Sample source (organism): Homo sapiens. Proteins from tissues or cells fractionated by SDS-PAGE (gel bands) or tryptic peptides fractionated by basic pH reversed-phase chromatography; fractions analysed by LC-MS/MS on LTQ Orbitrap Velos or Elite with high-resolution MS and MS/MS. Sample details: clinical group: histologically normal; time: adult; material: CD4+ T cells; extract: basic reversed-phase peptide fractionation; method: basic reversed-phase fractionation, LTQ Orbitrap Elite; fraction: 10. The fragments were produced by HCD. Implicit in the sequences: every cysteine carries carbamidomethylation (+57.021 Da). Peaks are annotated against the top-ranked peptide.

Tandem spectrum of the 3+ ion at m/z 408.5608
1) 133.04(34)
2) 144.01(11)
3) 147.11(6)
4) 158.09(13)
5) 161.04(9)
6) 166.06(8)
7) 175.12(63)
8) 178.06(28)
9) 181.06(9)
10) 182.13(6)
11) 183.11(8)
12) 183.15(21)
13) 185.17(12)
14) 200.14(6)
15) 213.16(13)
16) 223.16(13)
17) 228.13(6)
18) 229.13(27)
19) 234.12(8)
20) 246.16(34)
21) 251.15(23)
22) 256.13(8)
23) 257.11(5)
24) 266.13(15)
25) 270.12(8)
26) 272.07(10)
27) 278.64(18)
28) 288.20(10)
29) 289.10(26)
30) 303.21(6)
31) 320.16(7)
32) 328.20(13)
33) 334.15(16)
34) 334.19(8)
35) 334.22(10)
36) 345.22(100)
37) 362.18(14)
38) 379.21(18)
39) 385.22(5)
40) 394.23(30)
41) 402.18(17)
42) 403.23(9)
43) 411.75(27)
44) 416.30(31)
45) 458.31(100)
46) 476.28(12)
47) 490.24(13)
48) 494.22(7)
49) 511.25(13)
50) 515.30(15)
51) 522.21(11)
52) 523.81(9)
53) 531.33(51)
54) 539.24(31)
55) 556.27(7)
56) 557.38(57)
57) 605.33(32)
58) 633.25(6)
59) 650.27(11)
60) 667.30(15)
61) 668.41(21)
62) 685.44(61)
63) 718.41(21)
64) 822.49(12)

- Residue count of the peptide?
  It has 10 residues.

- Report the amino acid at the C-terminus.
  Arginine, i.e. R.

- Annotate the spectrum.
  {"y(1) +R": 175.12, "y(2) +A": 246.16, "y(3) +V": 345.22, "y(4) +I": 458.31, "y(5) +V": 557.38, "y(6) +Q": 685.44, "y(7) +H": 822.49, "y(7)^2": 411.75, "b(2) +CQ": 289.10, "b(3) +L": 402.18, "b(4) +H": 539.24, "b(4)^2": 270.12, "b(5) +Q": 667.30, "b(5)^2": 334.15, "y(1)-17": 158.09, "y(2)-17": 229.13, "y(3)-17": 328.20, "y(6)-17": 668.41, "y(9)-17^2": 523.81, "b(2)-17": 272.07, "b(4)-17": 522.21, "b(5)-17": 650.27, "a(1)": 133.04, "a(4)": 511.25, "internal VI-28": 185.17, "internal QV-28": 200.14, "internal VI": 213.16, "internal LH-28": 223.16, "internal QV": 228.13, "internal LH": 251.15, "internal HQ": 266.13, "internal QLH": 379.21}

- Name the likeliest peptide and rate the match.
  CQLHQVIVAR
Conf.: 0.99

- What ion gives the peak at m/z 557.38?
  What appears at m/z 557.38 is y(5), namely the last 5 residues (VIVAR), charge 1+.

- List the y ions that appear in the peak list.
  y1, y2, y3, y4, y5, y6 and y7.